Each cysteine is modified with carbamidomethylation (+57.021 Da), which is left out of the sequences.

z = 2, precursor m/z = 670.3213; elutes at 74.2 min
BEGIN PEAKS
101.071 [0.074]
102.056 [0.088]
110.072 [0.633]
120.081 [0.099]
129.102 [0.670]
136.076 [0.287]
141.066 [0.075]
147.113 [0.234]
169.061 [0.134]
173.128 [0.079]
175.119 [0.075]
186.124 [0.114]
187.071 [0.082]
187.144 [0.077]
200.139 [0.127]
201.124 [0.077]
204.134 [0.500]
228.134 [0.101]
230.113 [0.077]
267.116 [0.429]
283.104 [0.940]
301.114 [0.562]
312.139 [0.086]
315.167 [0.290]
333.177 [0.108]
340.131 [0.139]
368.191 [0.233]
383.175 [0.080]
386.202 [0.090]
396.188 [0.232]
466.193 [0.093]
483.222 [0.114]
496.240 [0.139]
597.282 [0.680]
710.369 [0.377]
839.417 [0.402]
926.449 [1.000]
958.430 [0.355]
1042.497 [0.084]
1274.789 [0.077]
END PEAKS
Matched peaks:
- 147.113: y1+ +K
- 204.134: y2+ +G
- 333.177: y3+ +E
- 496.240: y4+ +Y
- 597.282: y5+ +T
- 710.369: y6+ +I
- 839.417: y7+ +E
- 926.449: y8+ +S
- 187.071: b2+ +EG
- 301.114: b3+ +N
- 129.102: y1-H2O+
- 186.124: y2-H2O+
- 315.167: y3-H2O+
- 169.061: b2-H2O+
- 283.104: b3-H2O+
- 396.188: b4-H2O+
- 483.222: b5-H2O+
- 102.056: a1+
- 173.128: internal-LS-CO
- 200.139: internal-NL-CO
- 201.124: internal-LS
- 228.134: internal-NL
- 136.076: Y immonium
Peptide call: EGNLSEITYEGK
Certainty: very strong, 99%
Modified residues: none
Molecular formula: C57H90N14O23
Theoretical neutral mass: 1338.6303 Da
Intensity explained: 73%
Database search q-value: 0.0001
Protein: Probable transcriptional regulatory protein HP_0162 (HP_0162, O24970)
Protein positions: 75-86
Species: Helicobacter pylori
Residues the ladder does not order: E1-G2

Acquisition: Proteolysis: trypsin.